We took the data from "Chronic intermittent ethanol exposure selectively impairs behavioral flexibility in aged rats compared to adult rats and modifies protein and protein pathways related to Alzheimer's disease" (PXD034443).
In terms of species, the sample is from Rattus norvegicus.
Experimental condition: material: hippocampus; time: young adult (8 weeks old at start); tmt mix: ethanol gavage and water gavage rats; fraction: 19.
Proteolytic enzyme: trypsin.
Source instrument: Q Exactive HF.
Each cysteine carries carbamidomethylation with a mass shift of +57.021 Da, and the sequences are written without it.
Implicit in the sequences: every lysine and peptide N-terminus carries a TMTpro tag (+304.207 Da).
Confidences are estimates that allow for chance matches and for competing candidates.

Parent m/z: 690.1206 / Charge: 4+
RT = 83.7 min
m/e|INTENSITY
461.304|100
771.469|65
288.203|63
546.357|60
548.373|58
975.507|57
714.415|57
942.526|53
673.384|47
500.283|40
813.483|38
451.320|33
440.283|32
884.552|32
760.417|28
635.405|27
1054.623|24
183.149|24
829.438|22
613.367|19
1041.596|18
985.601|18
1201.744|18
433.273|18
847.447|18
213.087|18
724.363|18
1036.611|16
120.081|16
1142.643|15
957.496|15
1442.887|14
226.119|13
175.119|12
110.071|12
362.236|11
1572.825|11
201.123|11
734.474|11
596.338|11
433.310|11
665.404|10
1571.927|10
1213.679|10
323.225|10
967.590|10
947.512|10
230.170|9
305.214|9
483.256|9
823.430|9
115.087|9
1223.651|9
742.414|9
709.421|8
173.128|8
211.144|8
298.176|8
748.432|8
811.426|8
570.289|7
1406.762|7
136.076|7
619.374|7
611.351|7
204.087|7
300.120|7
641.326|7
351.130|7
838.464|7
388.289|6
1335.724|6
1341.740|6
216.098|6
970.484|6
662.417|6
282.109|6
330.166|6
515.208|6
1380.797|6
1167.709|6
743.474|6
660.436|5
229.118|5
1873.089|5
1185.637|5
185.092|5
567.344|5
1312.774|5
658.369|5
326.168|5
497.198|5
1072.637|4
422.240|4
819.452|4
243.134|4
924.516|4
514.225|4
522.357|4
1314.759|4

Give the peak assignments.
y1 = 175.119; y2 = 288.203; y4 = 500.283; y5 = 613.367; y6 = 714.415; y7 = 813.483; y8 = 942.526; y9 = 1041.596; y10 = 1142.643; y11 = 1213.679; y13 = 1341.740; y16 = 1572.825; b1 = 362.236; b2 = 461.304; b4 = 673.384; b5 = 760.417; b6 = 847.447; b7 = 975.507; b9 = 1185.637; y4-NH3 = 483.256; y5-NH3 = 596.338; y8-H2O = 924.516; b6-H2O = 829.438; b7-H2O = 957.496; a2 = 433.310; a6 = 819.452; a7 = 947.512; int IS-CO = 173.128; int PI-CO = 183.149; int PD-CO = 185.092; int IS = 201.123; int PI = 211.144; int PD = 213.087; int SQ = 216.098; int QP = 226.119; int VE = 229.118; int PDS-H2O = 282.109; int PIS = 298.176; int PDS = 300.120; int TVE = 330.166; int PDSSQ = 515.208; tag ion = 305.214

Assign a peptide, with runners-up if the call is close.
1. GVPDSSQPISGSGAATVEVTLPDLR (almost certain)

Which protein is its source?
Reticulon-3 (Rtn3, Q6RJR6), residues 394 to 418.

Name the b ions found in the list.
b1, b2, b4, b5, b6, b7 and b9.

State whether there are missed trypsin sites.
The peptide contains none.